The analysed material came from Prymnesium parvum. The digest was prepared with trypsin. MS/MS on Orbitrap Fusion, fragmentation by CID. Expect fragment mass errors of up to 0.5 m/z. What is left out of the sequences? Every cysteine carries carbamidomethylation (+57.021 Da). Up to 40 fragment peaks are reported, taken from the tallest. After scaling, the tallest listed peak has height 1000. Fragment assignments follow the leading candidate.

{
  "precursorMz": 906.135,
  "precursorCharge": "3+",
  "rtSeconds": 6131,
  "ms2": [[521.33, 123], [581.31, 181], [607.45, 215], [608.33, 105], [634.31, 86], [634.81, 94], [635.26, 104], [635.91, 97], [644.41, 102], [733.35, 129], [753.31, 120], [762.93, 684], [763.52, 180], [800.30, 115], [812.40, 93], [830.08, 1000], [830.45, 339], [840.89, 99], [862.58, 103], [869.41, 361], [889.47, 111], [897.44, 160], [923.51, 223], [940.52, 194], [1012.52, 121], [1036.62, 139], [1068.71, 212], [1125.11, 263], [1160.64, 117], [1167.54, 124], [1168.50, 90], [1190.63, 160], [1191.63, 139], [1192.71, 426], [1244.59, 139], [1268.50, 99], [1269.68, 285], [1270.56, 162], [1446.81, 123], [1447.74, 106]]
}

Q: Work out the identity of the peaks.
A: {"521.33": "y4", "634.31": "y5", "733.35": "y6", "862.58": "y7", "1191.63": "y10", "762.93": "y13^2", "840.89": "y15^2", "869.41": "y16^2", "940.52": "y18^2", "1068.71": "y20^2", "1160.64": "y22^2", "1244.59": "y24^2", "830.08": "y24^3", "581.31": "b6", "1036.62": "b11", "1192.71": "b13", "1125.11": "y21^2 or b23-H2O^2"}

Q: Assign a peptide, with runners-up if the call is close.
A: IDPAALQQAAGGVPVHDDVEVIAFQR (very strong)

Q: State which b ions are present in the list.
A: b6, b11 and b13.

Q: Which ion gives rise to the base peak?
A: m/z 830.08 is identified as y24^3, representing the last 24 residues (PAALQQAAGGVPVHDDVEVIAFQR), charge 3+.